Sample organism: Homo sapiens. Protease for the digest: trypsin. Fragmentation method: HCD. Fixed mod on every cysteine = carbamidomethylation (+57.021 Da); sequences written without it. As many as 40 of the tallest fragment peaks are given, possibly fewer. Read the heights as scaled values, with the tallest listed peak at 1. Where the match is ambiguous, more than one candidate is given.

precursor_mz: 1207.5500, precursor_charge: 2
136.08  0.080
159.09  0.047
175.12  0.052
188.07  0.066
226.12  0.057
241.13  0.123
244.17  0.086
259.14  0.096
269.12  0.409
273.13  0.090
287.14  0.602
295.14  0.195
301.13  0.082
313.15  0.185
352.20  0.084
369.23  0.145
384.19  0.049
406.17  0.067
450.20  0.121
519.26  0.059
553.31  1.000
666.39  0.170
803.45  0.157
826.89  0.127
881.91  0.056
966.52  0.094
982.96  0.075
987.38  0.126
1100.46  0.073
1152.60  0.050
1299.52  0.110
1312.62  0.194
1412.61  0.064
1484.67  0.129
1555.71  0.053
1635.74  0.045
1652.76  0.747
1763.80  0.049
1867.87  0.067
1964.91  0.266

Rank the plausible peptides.
[+43.0058]-GSVYPSQPAGDCWYHIPSPPR (prob. 0.99)

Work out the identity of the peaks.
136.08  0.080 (imm(Y))
159.09  0.047 (imm(W))
175.12  0.052 (y1)
188.07  0.066 (b2)
226.12  0.057 (internal QP)
241.13  0.123 (unassigned)
244.17  0.086 (unassigned)
259.14  0.096 (a3)
269.12  0.409 (b3-H2O)
273.13  0.090 (internal YH-CO)
287.14  0.602 (b3)
295.14  0.195 (internal PSQ-H2O)
301.13  0.082 (internal YH)
313.15  0.185 (internal PSQ)
352.20  0.084 (y3-NH3)
369.23  0.145 (y3)
384.19  0.049 (internal SQPA)
406.17  0.067 (unassigned)
450.20  0.121 (b4)
519.26  0.059 (unassigned)
553.31  1.000 (y5)
666.39  0.170 (y6)
803.45  0.157 (y7)
826.89  0.127 (y14 2+)
881.91  0.056 (y15-H2O 2+)
966.52  0.094 (y8)
982.96  0.075 (y17 2+)
987.38  0.126 (unassigned)
1100.46  0.073 (unassigned)
1152.60  0.050 (y9)
1299.52  0.110 (unassigned)
1312.62  0.194 (y10)
1412.61  0.064 (unassigned)
1484.67  0.129 (y12)
1555.71  0.053 (y13)
1635.74  0.045 (y14-NH3)
1652.76  0.747 (y14)
1763.80  0.049 (y15-NH3)
1867.87  0.067 (y16)
1964.91  0.266 (y17)

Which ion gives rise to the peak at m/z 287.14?
m/z 287.14 is assigned as b3, that is, the first 3 residues (GSV), charge 1+.